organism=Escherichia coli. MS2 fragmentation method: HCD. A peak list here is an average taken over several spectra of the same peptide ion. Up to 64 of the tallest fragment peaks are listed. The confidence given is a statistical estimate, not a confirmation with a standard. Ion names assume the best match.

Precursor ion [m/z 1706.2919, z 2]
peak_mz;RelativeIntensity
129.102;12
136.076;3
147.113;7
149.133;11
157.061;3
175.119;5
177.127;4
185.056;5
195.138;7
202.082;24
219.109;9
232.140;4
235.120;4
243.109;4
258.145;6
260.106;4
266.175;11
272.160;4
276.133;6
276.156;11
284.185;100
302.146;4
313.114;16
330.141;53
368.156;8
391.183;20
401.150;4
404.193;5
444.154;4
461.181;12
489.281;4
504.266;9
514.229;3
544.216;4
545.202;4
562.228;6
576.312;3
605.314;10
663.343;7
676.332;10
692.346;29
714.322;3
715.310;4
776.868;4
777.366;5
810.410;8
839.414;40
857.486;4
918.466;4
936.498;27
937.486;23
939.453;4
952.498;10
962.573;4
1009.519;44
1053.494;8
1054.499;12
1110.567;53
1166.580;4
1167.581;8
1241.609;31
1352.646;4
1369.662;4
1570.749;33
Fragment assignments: 147.113 = y(1)+, 276.156 = y(2)+, 391.183 = y(3)+, 504.266 = y(4)+, 605.314 = y(5)+, 692.346 = y(6)+, 839.414 = y(7)+, 952.498 = y(8)+, 1009.519 = y(9)+, 1110.567 = y(10)+, 1241.609 = y(11)+, 1369.662 = y(12)+, 1570.749 = y(14)+, 235.120 = b(2)+, 129.102 = y(1)-H2O+, 258.145 = y(2)-H2O+, 1352.646 = y(12)-NH3+, 272.160 = int(TGL), 330.141 = int(SNQ), 461.181 = int(SNQM)
Proposed peptides: {"PHDCGSQRIAVM(ox)WSEKSNQMTGLFSTIDEK": "strong, 85%", "another sequence or form": "very weak, 15%"}
Mods: oxidation on M12; Chemical formula: C144H227N41O49S3; Share of listed intensity explained: 49%; Backbone bonds with an ion: 14 of 29